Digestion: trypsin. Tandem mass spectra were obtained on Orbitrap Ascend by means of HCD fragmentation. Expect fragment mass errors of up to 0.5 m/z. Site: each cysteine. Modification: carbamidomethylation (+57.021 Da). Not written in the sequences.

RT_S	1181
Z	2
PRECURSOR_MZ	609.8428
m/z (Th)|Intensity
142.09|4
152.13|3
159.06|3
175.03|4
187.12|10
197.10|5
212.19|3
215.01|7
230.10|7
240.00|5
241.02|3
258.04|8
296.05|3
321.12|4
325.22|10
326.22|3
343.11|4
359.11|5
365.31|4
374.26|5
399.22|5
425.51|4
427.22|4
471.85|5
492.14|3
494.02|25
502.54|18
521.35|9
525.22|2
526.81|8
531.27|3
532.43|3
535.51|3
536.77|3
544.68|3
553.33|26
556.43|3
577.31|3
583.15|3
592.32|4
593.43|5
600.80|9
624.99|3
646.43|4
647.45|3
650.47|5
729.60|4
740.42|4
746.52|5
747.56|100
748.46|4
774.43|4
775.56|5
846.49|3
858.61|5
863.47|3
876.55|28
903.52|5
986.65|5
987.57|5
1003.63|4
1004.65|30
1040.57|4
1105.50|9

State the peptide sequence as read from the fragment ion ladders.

For the precursor at m/z 609.8428 in charge state 2+, the neutral mass is 1217.671 Da.

Series: y; read from: C-terminus; start: water plus a proton (19.018):
y? 321.12: +302.10 = a gap (residues unknown)
y? 521.35: +200.23 = a gap consistent with A + E, or L/I + S, or T + V
y? 650.47: +129.12 = E
y? 747.56: +97.09 = P
y? 876.55: +128.99 = E
y? 1004.65: +128.10 = K/Q
y? 1105.50: +100.85 = T
From the end of the y ladder to the whole peptide (MH+): 113.18 = L/I

b ions read from the N-terminal end; the starting point is a proton (1.007):
b2 215.01: +214.00 = a gap consistent with D + V, or L/I + T
b3 343.11: +128.10 = K/Q

Putting the steps together: LT(K/Q)EPE[gap 200.23][gap 302.10]. This is not a full sequence. Each L may be isoleucine.

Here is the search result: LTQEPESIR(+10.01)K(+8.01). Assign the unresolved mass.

200.23 = SI (calculated 200.116)
302.10 = R(+10.01)K(+8.01) (calculated 302.219)
The whole peptide comes to 1217.673 Da, against 1217.671 measured.

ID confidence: very high
Fragment ions: 187.12 -> a2, 197.10 -> b2-H2O, 215.01 -> b2, 321.12 -> y2, 325.22 -> b3-H2O, 343.11 -> b3, 494.02 -> y8-H2O++, 502.54 -> y8++, 521.35 -> y4, 553.33 -> y9++, 600.80 -> parent-H2O++, 650.47 -> y5, 747.56 -> y6, 748.46 -> y6 13C, 858.61 -> y7-H2O, 876.55 -> y7, 986.65 -> y8-H2O, 987.57 -> y8-NH3, 1004.65 -> y8, 1105.50 -> y9